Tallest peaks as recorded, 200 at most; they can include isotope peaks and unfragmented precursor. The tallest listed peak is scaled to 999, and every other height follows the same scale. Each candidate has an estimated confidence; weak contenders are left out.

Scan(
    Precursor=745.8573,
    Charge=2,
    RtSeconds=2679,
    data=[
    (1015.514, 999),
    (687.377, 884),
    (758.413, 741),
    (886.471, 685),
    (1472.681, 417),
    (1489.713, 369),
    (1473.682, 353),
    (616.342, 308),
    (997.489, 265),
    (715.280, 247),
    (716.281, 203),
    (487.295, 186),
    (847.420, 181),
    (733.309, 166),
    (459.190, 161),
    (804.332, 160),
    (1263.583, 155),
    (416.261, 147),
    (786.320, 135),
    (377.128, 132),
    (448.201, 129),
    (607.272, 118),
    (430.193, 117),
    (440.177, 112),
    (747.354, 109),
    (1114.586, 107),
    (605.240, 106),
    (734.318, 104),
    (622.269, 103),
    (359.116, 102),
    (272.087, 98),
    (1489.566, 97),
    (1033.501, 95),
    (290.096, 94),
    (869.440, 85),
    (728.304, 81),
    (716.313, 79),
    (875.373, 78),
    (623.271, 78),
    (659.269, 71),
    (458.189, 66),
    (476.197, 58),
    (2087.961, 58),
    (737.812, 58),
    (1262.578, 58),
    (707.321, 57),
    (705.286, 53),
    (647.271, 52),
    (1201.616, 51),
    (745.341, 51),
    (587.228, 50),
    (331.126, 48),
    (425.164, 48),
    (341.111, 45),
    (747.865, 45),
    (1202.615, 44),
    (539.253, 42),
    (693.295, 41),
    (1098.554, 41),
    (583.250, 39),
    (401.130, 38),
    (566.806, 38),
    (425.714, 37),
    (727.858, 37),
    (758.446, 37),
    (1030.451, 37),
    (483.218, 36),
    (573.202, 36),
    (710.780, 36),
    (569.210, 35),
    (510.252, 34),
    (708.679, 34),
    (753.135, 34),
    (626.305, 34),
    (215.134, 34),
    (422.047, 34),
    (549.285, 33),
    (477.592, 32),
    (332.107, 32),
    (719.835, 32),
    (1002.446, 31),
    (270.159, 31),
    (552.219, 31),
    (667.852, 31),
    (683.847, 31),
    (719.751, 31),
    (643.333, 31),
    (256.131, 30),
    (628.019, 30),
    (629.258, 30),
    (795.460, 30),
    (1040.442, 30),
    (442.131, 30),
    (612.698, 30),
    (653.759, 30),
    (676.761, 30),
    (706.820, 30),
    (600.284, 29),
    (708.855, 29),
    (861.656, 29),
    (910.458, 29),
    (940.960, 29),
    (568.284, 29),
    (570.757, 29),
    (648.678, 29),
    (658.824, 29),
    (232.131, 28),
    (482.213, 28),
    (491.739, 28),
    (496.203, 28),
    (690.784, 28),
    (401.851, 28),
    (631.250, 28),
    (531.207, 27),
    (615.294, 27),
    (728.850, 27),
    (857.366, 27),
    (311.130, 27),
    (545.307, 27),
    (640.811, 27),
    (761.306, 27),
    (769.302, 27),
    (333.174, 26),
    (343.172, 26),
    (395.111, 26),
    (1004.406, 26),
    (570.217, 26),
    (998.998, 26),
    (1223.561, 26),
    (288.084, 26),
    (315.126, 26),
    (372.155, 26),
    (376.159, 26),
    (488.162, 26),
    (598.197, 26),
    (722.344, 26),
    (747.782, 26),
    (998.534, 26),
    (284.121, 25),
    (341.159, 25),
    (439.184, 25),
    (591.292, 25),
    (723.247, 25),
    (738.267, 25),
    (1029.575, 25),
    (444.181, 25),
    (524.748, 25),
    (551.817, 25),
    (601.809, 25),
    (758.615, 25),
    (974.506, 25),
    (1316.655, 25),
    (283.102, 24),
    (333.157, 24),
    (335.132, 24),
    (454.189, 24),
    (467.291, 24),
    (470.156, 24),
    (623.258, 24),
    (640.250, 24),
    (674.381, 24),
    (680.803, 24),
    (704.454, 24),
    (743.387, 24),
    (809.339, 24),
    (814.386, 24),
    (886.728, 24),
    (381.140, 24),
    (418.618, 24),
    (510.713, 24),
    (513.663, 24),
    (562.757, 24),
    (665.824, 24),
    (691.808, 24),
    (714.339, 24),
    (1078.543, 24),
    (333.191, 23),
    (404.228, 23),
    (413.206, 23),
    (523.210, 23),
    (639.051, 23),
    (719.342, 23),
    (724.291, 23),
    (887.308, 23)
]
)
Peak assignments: 416.261 y3 +LQR, 487.295 y4 +A, 616.342 y5 +E, 687.377 y6 +A, 758.413 y7 +A, 886.471 y8 +Q, 1015.514 y9 +E, 1114.586 y10 +V, 1201.616 y11 +S, 658.824 y12^2+ +D, 290.096 b3 +SSD, 377.128 b4 +S, 476.197 b5 +V, 605.240 b6 +E, 804.332 b8 +QA, 875.373 b9 +A, 1004.406 b10 +E, 869.440 y8-17, 549.285 y10-17^2+, 272.087 b3-18, 359.116 b4-18, 458.189 b5-18, 587.228 b6-18, 786.320 b8-18, 857.366 b9-18, 448.201 a5, 1202.615 y11 13C
Top candidate: SSDSVEQAAEALQR
Confidence: very high, 99%
Formula: C59H99N19O26; Calculated mass: 1489.7009 Da; Matched intensity: 42%; Bond coverage: 10 of 13; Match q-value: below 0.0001; Neutral mass: 1489.700 Da

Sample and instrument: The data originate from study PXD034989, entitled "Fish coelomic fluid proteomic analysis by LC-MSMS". enzyme=trypsin. Data were collected on timsTOF Pro.